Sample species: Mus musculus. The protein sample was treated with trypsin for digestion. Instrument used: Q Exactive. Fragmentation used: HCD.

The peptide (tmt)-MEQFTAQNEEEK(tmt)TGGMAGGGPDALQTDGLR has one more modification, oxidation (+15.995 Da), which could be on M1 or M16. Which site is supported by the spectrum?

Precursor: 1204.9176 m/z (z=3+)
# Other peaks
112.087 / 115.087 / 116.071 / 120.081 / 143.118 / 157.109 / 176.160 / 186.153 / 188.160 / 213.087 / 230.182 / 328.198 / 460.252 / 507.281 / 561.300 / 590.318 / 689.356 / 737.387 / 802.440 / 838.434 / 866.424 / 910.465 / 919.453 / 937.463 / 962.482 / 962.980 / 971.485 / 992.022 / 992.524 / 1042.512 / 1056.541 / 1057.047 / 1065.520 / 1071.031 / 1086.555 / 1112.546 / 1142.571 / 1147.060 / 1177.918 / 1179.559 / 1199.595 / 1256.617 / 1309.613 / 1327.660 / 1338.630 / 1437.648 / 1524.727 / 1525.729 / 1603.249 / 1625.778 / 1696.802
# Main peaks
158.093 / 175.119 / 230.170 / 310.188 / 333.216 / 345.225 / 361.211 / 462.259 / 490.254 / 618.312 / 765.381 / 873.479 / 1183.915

Checked against b1 at 361.211, b2 at 490.254 and b3 at 618.312: M16 fits, no fit for M1. Answer: M16 ((tmt)-MEQFTAQNEEEK(tmt)TGGM(ox)AGGGPDALQTDGLR).

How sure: secure
Peak annotations:
y1 +R	175.12
y3 +GL	345.23
y4 +D	460.25
y5 +T	561.30
y6 +Q	689.36
y7 +L	802.44
y8 +A	873.48
y11 +GPD	1142.57
y12 +G	1199.60
y13 +G	1256.62
y14 +A	1327.66
y24^2	1338.63
b1 +(tmt)-M	361.21
b2 +E	490.25
b3 +Q	618.31
b4 +F	765.38
b5 +T	866.42
b6 +A	937.46
b7 +Q	1065.52
b8 +N	1179.56
b10 +EE	1437.65
b12^2 +EK(tmt)	962.48
y1-H2O	157.11
y1-NH3	158.09
y3-NH3	328.20
y9-NH3	971.49
y18-CH4SO	1625.78
b6-H2O	919.45
a1	333.22
a2	462.26
a3	590.32
a4	737.39
a5	838.43
PD internal	213.09
imm. R-NH3	112.09
imm. F	120.08
tag ion	230.17
b12^2 M+1	962.98